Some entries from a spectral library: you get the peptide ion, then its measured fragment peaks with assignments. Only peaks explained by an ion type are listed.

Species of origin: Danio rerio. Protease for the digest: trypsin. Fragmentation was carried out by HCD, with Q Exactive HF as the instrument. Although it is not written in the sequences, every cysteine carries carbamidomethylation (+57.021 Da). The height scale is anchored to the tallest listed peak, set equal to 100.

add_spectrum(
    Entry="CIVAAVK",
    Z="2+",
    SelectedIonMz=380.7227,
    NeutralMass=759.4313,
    peaks=[(129.103, 27, "y1-H2O"), (130.087, 22, "y1-NH3"), (133.043, 16, "a1"), (147.113, 33, "y1"), (228.171, 3, "y2-H2O"), (242.150, 29, "internal VAA"), (246.128, 100, "a2"), (246.181, 21, "y2"), (274.122, 15, "b2"), (317.219, 14, "y3"), (341.219, 6, "internal VAAV"), (355.234, 3, "internal IVAA"), (371.722, 7, "prec-H2O^2"), (373.194, 4, "b3"), (388.256, 26, "y4"), (444.228, 3, "b4"), (487.325, 65, "y5"), (600.409, 10, "y6")]
)
How sure: 0.99

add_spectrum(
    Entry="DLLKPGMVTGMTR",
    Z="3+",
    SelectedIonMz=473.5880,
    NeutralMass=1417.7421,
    peaks=[(158.092, 5, "y1-NH3"), (175.119, 22, "y1"), (201.124, 100, "a2"), (229.118, 26, "b2"), (276.168, 10, "y2"), (283.143, 7, "y5^2"), (283.179, 6, "internal KPG"), (286.122, 10, "internal PGM"), (385.191, 9, "internal PGMV"), (407.208, 15, "y3"), (414.217, 20, "internal KPGM"), (464.230, 54, "y4"), (475.232, 18, "y9^2"), (565.277, 84, "y5"), (664.346, 15, "y6"), (755.414, 17, "b7"), (852.405, 11, "y8"), (949.460, 33, "y9")]
)
How sure: 0.99